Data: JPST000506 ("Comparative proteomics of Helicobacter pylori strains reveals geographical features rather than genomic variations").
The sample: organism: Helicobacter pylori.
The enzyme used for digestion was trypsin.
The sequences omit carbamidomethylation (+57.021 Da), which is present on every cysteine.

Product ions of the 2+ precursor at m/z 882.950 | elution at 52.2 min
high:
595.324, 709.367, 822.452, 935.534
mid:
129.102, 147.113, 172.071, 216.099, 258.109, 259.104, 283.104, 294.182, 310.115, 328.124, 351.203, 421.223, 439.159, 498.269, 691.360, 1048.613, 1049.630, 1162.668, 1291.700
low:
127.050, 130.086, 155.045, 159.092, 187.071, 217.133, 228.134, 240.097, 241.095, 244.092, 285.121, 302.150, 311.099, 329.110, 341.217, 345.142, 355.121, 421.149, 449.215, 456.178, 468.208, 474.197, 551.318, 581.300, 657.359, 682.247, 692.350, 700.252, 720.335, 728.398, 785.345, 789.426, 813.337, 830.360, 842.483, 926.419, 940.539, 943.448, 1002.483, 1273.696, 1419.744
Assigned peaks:
- y1-H2O, 129.10
- y1-NH3, 130.09
- y1, 147.11
- b2-NH3, 155.05
- b2, 172.07
- internal SQ, 216.10
- internal NL, 228.13
- internal QE-H2O, 240.10
- b3-H2O, 241.10
- internal EN, 244.09
- internal QE, 258.11
- b3, 259.10
- y2, 294.18
- internal PFG, 302.15
- b4-H2O, 328.12
- b4-NH3, 329.11
- internal NLI, 341.22
- internal SQE, 345.14
- y3, 351.20
- internal PFGF, 449.22
- b5-H2O, 456.18
- b5, 474.20
- y4, 498.27
- y5, 595.32
- y6-NH3, 692.35
- b7-NH3, 700.25
- y6, 709.37
- b8-NH3, 813.34
- y7, 822.45
- b8, 830.36
- b9-NH3, 926.42
- y8, 935.53
- b9, 943.45
- y9, 1048.61
- y10, 1162.67
- y11-H2O, 1273.70
- y11, 1291.70
- y12, 1419.74
Proposed sequence: GNSSQENLIINPFGFK (confidence 0.99)
Modifications: none; Elemental formula: C79H121N21O25; Monoisotopic mass: 1763.8842 Da; Backbone bonds with an ion: 14 of 15; Precursor neutral mass: 1763.885 Da; Residues the ladder does not order: G1-N2